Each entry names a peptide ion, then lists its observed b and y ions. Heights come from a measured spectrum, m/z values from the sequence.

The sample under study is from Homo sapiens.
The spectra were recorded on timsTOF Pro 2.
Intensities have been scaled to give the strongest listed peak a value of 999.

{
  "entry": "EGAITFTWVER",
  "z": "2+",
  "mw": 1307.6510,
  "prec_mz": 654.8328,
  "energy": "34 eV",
  "ions": [[938.473, 999, "y7"], [690.357, 754, "y5"], [837.425, 617, "y6"], [187.071, 279, "b2"], [304.162, 243, "y2"], [371.193, 229, "b4"], [720.356, 216, "b7"], [258.108, 207, "b3"], [589.309, 193, "y4"], [1051.557, 184, "y8"], [619.309, 182, "b6"], [1005.504, 182, "b9"], [472.240, 179, "b5"], [1179.616, 177, "y10"], [403.230, 170, "y3"], [1122.594, 141, "y9"], [906.436, 134, "b8"], [1134.547, 129, "b10"]]
}

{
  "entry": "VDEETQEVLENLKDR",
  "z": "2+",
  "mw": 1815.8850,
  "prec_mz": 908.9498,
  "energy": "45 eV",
  "ions": [[645.368, 999, "y5"], [290.146, 966, "y2"], [1243.664, 827, "y10"], [887.495, 819, "y7"], [831.337, 786, "b7"], [1344.712, 786, "y11"], [1172.532, 663, "b10"], [418.241, 639, "y3"], [473.188, 573, "b4"], [1115.605, 573, "y9"], [531.325, 557, "y4"], [774.410, 410, "y6"], [986.563, 213, "y8"]]
}

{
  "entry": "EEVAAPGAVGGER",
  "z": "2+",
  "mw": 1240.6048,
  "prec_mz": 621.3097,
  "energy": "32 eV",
  "ions": [[742.384, 999, "y8"], [418.204, 533, "y4"], [358.161, 505, "b3"], [813.421, 494, "y9"], [429.198, 378, "b4"], [725.346, 378, "b8"], [884.458, 370, "y10"], [500.235, 325, "b5"], [259.092, 291, "b2"], [588.310, 183, "y6"], [983.527, 181, "y11"], [645.331, 152, "y7"], [654.309, 87, "b7"]]
}

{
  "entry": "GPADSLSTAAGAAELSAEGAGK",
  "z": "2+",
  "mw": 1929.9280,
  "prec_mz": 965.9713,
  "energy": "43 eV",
  "ions": [[732.389, 999, "y8"], [871.416, 974, "b10"], [628.294, 811, "b7"], [332.193, 798, "y4"], [619.305, 785, "y7"], [541.262, 748, "b6"], [461.235, 741, "y5"], [928.437, 666, "b11"], [861.431, 597, "y9"], [800.378, 540, "b9"], [1202.601, 496, "y14"], [729.341, 459, "b8"], [932.468, 440, "y10"], [1070.511, 415, "b13"], [999.474, 346, "b12"], [1131.564, 314, "y13"], [1390.681, 251, "y16"], [1060.527, 226, "y12"], [1303.649, 176, "y15"]]
}